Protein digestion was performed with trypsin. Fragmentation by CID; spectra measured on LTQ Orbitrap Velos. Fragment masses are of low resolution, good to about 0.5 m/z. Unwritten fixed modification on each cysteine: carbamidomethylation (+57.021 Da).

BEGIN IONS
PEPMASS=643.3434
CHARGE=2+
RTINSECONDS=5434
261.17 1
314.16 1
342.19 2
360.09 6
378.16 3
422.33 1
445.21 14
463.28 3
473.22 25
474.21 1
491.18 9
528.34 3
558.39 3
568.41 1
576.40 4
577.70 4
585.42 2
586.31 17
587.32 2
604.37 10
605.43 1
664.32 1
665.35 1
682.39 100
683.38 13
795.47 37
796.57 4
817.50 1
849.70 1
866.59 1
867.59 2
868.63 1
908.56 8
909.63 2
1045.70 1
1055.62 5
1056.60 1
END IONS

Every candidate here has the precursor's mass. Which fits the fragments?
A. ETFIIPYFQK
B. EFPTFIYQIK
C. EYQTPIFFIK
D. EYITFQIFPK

A
Matched fragment ions of the b and y series: 10 for A, 1 for B, 0 for C and 0 for D.

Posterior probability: 99%
Fragment matches: 585.42 [y4], 682.39 [y5], 795.47 [y6], 908.56 [y7], 1055.62 [y8], 528.34 [y8^2], 378.16 [b3], 491.18 [b4], 604.37 [b5], 360.09 [b3-H2O], 473.22 [b4-H2O], 586.31 [b5-H2O], 463.28 [a4], 576.40 [a5], 474.21 [b4-H2O+i], 587.32 [b5-H2O+i], 605.43 [b5+i], 796.57 [y6+i], 909.63 [y7+i], 1056.60 [y8+i]